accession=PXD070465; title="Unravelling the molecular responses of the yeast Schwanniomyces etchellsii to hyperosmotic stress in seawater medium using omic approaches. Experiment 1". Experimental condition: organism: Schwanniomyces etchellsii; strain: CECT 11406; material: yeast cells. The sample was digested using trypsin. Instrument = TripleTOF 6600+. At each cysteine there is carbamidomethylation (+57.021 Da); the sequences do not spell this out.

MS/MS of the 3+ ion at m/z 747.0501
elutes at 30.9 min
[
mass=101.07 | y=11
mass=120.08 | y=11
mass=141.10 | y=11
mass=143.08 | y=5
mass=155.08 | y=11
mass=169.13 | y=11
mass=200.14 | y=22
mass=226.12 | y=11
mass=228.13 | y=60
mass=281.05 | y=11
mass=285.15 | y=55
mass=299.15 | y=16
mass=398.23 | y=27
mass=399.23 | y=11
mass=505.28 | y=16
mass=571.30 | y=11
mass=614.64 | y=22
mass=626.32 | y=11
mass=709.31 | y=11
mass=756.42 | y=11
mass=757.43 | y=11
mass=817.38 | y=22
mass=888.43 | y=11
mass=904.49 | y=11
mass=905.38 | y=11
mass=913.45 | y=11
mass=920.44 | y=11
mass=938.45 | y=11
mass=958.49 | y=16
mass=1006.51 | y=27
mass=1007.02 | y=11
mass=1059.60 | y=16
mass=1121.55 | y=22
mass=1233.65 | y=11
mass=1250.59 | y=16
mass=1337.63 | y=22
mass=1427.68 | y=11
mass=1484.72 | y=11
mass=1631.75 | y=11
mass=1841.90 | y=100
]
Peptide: NLGIPIFFSEYGCNKVQPR
Certainty: confident, 99%
Theoretical neutral mass: 2238.1256 Da
Error: +1.3 ppm
Neutral mass: 2238.128 Da
What each peak is: 101.07 is imm(Q), 120.08 is imm(F), 200.14 is a2+, 228.13 is b2+, 285.15 is b3+, 958.49 is y8+, 1006.51 is y17++, 1121.55 is y9+, 1250.59 is y10+, 1337.63 is y11+, 1484.72 is y12+, 1631.75 is y13+, 1841.90 is y15+